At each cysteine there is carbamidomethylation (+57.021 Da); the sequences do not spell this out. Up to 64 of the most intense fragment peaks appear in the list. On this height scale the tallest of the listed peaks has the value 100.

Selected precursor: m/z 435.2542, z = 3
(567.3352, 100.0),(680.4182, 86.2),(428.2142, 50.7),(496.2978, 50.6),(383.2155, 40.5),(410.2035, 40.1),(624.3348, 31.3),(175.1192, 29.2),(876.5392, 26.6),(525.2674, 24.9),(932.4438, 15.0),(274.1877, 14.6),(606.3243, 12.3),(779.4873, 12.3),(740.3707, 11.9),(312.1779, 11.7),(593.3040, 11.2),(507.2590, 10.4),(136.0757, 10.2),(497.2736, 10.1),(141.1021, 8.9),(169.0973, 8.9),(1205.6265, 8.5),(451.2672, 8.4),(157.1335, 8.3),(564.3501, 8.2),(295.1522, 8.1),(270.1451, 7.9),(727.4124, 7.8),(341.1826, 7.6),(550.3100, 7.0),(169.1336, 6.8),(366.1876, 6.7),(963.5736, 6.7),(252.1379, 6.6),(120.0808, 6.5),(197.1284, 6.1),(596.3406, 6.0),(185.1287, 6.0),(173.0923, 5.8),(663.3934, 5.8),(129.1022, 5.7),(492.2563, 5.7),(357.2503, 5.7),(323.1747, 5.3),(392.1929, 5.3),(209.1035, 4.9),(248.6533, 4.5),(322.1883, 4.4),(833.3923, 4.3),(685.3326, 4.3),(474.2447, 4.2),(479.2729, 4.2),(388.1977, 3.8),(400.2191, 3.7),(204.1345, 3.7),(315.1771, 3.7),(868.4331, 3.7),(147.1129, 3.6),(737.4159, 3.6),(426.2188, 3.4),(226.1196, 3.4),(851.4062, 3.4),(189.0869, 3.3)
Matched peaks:
| m/z | ion |
|---|---|
| 175.1192 | y1 +R |
| 312.1779 | y2 +H |
| 383.2155 | y3 +A |
| 496.2978 | y4 +L |
| 248.6533 | y4²⁺ |
| 567.3352 | y5 +A |
| 680.4182 | y6 +L |
| 779.4873 | y7 +V |
| 876.5392 | y8 +P |
| 963.5736 | y9 +S |
| 169.0973 | b2 +PA |
| 270.1451 | b3 +T |
| 341.1826 | b4 +A |
| 428.2142 | b5 +S |
| 525.2674 | b6 +P |
| 624.3348 | b7 +V |
| 737.4159 | b8 +L |
| 295.1522 | y2-NH3 |
| 366.1876 | y3-NH3 |
| 479.2729 | y4-NH3 |
| 550.3100 | y5-NH3 |
| 663.3934 | y6-NH3 |
| 323.1747 | b4-H2O |
| 410.2035 | b5-H2O |
| 507.2590 | b6-H2O |
| 606.3243 | b7-H2O |
| 141.1021 | a2 |
| 400.2191 | a5 |
| 497.2736 | a6 |
| 596.3406 | a7 |
| 157.1335 | int. LA-CO |
| 169.1336 | int. PV-CO |
| 173.0923 | int. AT |
| 185.1287 | int. LA |
| 197.1284 | int. PV |
| 209.1035 | int. AH |
| 322.1883 | int. LAH |
Best hit: PATASPVLALAHR (0.99)
Modifications: none; Chemical formula: C58H98N18O16; Monoisotopic mass: 1302.7408 Da; Precursor mass error: -0.0 ppm; Matched intensity: 79%; Cleavages seen: 11 of 12; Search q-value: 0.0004; Measured neutral mass: 1302.741 Da

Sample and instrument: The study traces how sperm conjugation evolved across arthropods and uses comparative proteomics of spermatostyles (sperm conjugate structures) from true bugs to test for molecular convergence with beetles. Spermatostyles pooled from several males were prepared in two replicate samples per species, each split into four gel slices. Experimental condition: organism: Cuerna striata; material: spermatostyles (pooled from several males); extract: SDS-PAGE gel slice, in-gel tryptic digest; fraction: gel slice 3. The protease here was trypsin. The spectra were recorded on Orbitrap Fusion Lumos.